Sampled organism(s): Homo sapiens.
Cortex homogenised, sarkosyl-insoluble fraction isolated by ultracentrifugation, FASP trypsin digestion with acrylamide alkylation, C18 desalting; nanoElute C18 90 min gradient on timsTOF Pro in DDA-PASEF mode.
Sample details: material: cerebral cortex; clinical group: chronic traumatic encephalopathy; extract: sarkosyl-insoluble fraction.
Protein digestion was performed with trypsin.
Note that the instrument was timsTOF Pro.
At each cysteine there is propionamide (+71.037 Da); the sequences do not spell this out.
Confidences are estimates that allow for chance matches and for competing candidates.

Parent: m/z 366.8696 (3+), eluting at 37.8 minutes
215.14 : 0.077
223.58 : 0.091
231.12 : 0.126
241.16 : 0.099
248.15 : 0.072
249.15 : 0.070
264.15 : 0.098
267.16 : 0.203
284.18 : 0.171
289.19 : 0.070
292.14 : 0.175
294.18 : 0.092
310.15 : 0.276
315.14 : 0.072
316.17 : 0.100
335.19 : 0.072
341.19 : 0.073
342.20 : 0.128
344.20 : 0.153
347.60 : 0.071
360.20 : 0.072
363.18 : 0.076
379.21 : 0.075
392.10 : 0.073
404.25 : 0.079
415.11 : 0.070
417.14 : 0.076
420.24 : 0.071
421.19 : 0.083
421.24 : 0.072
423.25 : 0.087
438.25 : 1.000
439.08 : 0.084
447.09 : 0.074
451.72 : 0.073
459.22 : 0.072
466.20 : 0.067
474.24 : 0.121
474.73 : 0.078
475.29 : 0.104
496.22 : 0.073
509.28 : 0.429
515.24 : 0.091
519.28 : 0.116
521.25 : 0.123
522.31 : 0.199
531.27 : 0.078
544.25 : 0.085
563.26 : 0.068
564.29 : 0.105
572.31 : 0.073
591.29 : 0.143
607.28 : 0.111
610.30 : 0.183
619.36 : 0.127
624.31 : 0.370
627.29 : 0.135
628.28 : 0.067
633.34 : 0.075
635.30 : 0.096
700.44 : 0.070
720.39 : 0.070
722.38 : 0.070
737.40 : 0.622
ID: FTILDAPGHK (0.99)
PTMs: none | Formula: C51H79N13O14 | Calculated mass: 1097.5869 Da | Mass error: +0.0 ppm | Share of listed intensity explained: 36% | Bonds covered: 5 of 9 | Neutral mass: 1097.587 Da | Cleavage: one end was not made by the enzyme | Order taken from the database: F1-I3, G8-K10
Interpreted peaks:
b2-H2O	231.12
y3	341.19
b3-H2O	344.20
int. APGH	363.18
y4	438.25
b4	475.29
y5	509.28
b5-H2O	572.31
y6	624.31
y7	737.40